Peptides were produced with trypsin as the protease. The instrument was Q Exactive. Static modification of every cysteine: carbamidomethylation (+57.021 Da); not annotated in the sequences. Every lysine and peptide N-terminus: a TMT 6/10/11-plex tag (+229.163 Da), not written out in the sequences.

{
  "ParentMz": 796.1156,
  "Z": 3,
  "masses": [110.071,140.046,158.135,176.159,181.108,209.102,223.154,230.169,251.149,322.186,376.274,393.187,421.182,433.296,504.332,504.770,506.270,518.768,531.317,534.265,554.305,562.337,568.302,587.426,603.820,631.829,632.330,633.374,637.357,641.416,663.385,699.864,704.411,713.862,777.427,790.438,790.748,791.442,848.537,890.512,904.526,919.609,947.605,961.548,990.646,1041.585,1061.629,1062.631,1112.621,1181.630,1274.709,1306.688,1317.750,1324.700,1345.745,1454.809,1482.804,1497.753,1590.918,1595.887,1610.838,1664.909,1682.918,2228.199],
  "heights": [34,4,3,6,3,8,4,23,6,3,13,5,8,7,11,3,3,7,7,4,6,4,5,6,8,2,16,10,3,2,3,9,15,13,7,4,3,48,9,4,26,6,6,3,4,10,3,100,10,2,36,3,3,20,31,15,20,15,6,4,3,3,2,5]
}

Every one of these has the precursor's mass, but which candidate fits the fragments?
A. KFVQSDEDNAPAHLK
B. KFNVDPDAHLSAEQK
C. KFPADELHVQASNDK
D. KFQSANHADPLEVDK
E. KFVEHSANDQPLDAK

B; KFNVDPDAHLSAEQK.

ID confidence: 0.99
Fragment matches: 1062.631: b5, 791.442: y5, 1274.709: b7, 110.071: Imm-H, 1345.745: b8, 904.526: y6, 230.169: intact tag, 1482.804: b9, 1324.700: y10, 1454.809: a9, 704.411: y4, 376.274: y1, 504.332: y2, 1041.585: y7, 1112.621: y8, 633.374: y3, 848.537: b3, 209.102: int(AH), 421.182: int(PDAH), 919.609: a4, 587.426: b1, 251.149: int(HL), 947.605: b4, 534.265: int(PDAHL), 790.438: prec-NH3+++, 223.154: int(HL-CO), 1595.887: b10, 322.186: int(AHL), 1664.909: b11-H2O, 1306.688: y10-H2O, 181.108: int(AH-CO), 1317.750: a8, 1682.918: b11